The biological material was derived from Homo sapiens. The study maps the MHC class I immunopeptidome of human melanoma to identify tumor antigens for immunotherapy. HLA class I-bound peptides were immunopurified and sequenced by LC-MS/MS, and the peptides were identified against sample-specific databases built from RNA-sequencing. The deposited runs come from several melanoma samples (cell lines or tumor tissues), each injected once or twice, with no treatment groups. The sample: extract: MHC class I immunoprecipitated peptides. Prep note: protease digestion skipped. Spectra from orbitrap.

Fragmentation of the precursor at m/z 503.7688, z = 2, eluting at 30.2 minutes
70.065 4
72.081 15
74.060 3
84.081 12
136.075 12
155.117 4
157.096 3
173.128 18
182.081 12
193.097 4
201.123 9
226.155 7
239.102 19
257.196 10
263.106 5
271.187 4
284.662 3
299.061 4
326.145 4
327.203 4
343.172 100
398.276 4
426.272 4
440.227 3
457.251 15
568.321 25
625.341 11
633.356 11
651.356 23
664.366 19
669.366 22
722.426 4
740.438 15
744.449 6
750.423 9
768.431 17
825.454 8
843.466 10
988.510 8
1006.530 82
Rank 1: RADPKTVGY (99%)
Modified residues: none; Elemental formula: C44H71N13O14; Theoretical neutral mass: 1005.5243 Da; Precursor mass error: -1.3 ppm; Source protein: Lysosomal enzyme trafficking factor (LYSET, Q8N6I4); Residues: 123-131; Taxon: Homo sapiens; Order not shown by the fragments: R1-D3
Peaks accounted for:
  343.172 b3
  1006.530 parent
  568.321 b5
  651.356 b6-H2O
  669.366 b6
  664.366 y6
  239.102 y2
  173.128 int. TV-CO
  768.431 b7
  72.081 Imm-V
  740.438 a7
  182.081 y1
  136.075 Imm-Y
  84.081 Imm-K-NH3
  201.123 int. TV
  750.423 b7-H2O
  825.454 b8
  226.155 int. PK
  70.065 Imm-P
  327.203 int. PKT
  326.145 b3-NH3
  426.272 int. PKTV
  440.227 b4
  284.662 b5^2
  74.060 Imm-T
  157.096 int. VG